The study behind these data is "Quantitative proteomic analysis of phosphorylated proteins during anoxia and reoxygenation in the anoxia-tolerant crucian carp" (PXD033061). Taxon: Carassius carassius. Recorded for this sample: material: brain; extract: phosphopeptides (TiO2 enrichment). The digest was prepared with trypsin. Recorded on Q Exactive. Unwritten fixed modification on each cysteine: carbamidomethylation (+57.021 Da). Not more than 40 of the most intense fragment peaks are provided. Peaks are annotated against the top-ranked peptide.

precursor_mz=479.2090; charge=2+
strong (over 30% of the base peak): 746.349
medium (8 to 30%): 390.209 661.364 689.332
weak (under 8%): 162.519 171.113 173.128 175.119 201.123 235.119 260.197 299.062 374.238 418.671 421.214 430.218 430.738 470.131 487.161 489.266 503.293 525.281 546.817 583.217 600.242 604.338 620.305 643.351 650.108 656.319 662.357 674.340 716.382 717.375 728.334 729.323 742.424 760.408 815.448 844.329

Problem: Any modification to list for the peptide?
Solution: Yes: phosphorylation on S3.

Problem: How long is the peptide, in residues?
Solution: 8 amino acid residues.

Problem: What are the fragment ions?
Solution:
* 260.197 = y(2) +IK
* 374.238 = y(3) +N
* 489.266 = y(4) +D
* 620.305 = y(5) +M
* 844.329 = y(7) +GS[+79.9663]
* 171.113 = b(2) +IG
* 689.332 = y(6)-H3PO4
* 746.349 = y(7)-H3PO4
* 600.242 = b(6)-H3PO4
* 430.218 = parent-H3PO4 2+

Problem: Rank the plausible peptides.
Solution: IGS[+79.9663]MDNIK
Est. probability: 99%

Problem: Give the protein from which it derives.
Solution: Microtubule-associated protein (mapta, A0A6P6L622, Carassius auratus), residues 605 to 612.

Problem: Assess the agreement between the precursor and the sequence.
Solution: Computed m/z 479.2092, giving -0.4 ppm error.